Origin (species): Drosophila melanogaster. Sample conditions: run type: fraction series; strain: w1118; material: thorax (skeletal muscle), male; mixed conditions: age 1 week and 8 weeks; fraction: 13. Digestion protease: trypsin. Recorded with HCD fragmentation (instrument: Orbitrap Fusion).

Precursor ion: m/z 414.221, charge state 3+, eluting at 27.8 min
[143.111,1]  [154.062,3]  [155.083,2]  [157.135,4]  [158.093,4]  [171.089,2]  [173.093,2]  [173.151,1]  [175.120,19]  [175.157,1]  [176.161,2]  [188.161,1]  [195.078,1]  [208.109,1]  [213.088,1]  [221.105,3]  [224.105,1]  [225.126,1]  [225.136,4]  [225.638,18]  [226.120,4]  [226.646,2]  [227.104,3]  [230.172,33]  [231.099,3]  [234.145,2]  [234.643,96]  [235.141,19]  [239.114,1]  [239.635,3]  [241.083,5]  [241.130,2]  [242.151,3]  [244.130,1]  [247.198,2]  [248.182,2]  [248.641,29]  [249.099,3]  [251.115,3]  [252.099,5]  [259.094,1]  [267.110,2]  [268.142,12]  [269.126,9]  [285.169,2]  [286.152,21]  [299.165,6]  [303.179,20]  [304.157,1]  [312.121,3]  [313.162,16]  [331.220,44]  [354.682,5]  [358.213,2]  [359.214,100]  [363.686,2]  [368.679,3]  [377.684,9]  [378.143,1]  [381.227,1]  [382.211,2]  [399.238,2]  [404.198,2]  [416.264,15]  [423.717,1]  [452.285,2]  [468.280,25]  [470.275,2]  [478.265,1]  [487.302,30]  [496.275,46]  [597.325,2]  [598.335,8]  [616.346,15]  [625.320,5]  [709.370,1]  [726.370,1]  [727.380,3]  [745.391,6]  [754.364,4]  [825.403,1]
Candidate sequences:
* (tmt)-EHEEAIQR (confidence 99%)
Elemental formula: C49[13C]4H86N15[15N]O18; Monoisotopic mass: 1239.6411 Da; Matched intensity: 67%; Bond coverage: 7 of 7; Protein: ATP synthase F1 subunit epsilon (BcDNA:RE33866, Q0E8X8); Location: 90-97; Residues whose order the peaks leave open: none
Annotation: b(1)+ (359.21); b(2)+ (496.28); a(1)+ (331.22); intact tag (230.17); y(4)+ (487.30); b(2)++ (248.64); a(2)+ (468.28); y(2)-NH3+ (286.15); y(2)+ (303.18); y(1)+ (175.12); b(3)++ (313.16); y(5)+ (616.35); y(3)+ (416.26); b(4)++ (377.68); y(5)-H2O+ (598.34); y(6)+ (745.39); b(3)+ (625.32); int EE-H2O (241.08); b(4)+ (754.36); y(1)-NH3+ (158.09); int IQ (242.15); y(6)-H2O+ (727.38); int EE-CO (231.10); b(4)-H2O++ (368.68); b(2)-H2O++ (239.64); int HE-H2O (249.10); a(3)+ (597.33); y(3)-NH3+ (399.24); int HE (267.11); y(2)-H2O+ (285.17); y(4)-NH3+ (470.28); b(5)-H2O++ (404.20); b(5)+ (825.40); b(2)-H2O+ (478.27); a(4)+ (726.37); int HE-CO (239.11); b(3)-H2O++ (304.16); int EE (259.09)